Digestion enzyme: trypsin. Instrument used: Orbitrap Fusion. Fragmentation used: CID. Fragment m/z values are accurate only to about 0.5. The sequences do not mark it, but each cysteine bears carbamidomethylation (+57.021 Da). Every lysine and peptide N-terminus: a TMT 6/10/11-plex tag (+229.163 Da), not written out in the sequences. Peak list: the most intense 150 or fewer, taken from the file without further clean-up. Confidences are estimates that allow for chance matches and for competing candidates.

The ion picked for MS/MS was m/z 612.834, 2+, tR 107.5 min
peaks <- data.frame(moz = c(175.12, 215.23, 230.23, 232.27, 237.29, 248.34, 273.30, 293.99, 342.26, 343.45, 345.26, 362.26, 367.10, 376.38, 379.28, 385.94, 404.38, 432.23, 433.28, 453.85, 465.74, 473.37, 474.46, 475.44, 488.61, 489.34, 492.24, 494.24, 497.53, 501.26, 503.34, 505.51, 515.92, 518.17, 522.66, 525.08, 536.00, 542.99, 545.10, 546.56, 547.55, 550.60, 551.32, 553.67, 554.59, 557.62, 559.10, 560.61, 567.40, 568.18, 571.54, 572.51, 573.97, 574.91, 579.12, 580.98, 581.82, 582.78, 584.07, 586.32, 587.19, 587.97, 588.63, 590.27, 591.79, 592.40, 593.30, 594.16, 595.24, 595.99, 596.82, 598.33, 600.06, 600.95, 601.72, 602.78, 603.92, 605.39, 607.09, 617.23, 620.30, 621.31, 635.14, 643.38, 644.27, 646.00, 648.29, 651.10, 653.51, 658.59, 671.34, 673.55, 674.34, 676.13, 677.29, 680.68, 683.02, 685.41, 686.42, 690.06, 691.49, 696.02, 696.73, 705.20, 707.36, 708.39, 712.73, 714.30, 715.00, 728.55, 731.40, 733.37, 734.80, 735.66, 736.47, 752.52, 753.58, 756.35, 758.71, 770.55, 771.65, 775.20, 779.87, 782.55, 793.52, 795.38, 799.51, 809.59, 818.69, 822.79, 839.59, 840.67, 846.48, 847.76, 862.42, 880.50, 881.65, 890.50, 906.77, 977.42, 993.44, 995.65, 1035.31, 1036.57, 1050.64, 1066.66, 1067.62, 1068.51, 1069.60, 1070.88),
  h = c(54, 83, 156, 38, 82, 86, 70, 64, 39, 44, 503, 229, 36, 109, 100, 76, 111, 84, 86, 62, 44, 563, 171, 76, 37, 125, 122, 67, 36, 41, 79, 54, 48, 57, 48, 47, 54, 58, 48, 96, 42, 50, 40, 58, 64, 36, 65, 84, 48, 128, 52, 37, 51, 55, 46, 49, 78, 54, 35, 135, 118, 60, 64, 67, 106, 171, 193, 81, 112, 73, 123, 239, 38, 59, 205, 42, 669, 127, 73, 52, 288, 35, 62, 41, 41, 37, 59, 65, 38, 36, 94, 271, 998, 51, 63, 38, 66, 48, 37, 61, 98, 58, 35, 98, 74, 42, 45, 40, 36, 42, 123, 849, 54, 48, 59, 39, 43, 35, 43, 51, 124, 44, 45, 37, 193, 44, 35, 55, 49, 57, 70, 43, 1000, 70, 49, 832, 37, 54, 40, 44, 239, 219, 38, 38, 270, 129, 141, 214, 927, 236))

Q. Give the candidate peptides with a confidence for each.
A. DSGMLLFGR - 99%

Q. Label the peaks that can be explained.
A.
846.48  b6
733.37  b5
880.50  y8
603.92  prec-H2O++
345.26  b1
620.30  b4
1050.64  b8
993.44  b7
793.52  y7
605.39  y5
489.34  b3
492.24  y4
404.38  a2
379.28  y3
432.23  b2
736.47  y6
175.12  y1
881.65  y8 iso1
621.31  b4 iso1

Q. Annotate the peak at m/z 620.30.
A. At m/z 620.30: b4, corresponding to the first 4 residues (DSGM), charge 1+.

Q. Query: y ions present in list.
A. y1, y3, y4, y5, y6, y7 and y8.